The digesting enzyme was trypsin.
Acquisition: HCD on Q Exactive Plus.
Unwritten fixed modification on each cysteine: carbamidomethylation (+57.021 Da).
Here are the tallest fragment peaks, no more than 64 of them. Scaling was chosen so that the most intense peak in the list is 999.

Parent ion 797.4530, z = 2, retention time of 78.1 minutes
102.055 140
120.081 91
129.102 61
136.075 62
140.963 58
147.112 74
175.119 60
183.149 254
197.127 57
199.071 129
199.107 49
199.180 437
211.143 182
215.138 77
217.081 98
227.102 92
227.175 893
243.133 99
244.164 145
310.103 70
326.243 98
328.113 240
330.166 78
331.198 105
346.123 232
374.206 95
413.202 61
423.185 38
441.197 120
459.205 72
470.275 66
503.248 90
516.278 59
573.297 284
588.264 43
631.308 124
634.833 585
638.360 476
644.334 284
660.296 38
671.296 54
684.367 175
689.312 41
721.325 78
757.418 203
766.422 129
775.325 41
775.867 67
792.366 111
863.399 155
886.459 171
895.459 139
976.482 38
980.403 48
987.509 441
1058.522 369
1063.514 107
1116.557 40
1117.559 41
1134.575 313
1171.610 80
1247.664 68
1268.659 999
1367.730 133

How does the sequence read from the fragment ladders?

Since the precursor at m/z 797.4530 has charge 2+, its neutral mass is 1592.891 Da.

For the y series, read from the C-terminus and start from water plus a proton (19.018):
y1 175.119: +156.101 = R
y? 470.275: +295.156 = an unread stretch
y? 638.360: +168.085 = a mass that would fit A + P
y? 766.422: +128.062 = Q
y? 895.459: +129.037 = E
y? 1058.522: +163.063 = Y
y? 1171.610: +113.088 = L/I
y? 1268.659: +97.049 = P
y? 1367.730: +99.071 = V
Gap from the last y ion to MH+: 226.17 = maybe L/I + L/I

b series, read from the N-terminus, starting from a proton (1.007):
b2 227.175: +226.168 = maybe L/I + L/I
b3 326.243: +99.068 = V

These singly charged ions give only part of the sequence: (226.168 Da)VPLYEQ(168.085 Da)(295.156 Da)R. Mass does not tell L from I, so L stands for either.

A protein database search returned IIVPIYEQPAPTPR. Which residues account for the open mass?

The gap of 226.168 is II, calculated 226.168.
The gap of 168.085 is PA, calculated 168.090.
The gap of 295.156 is PTP, calculated 295.153.
Peptide mass: 1592.893 Da (calculated).

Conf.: 0.99
Ion assignments:
102.055 imm E
136.075 imm Y
175.119 y(1)
183.149 int. PI-CO
197.127 int. VP
199.107 int. PT
199.180 a(2)
211.143 int. PI
227.175 b(2)
326.243 b(3)
374.206 int. PIY
470.275 y(4)
503.248 int. PIYE
631.308 int. PIYEQ
634.833 y(11)++
638.360 y(6)
684.367 y(12)++
766.422 y(7)
895.459 y(8)
1058.522 y(9)
1171.610 y(10)
1268.659 y(11)
1367.730 y(12)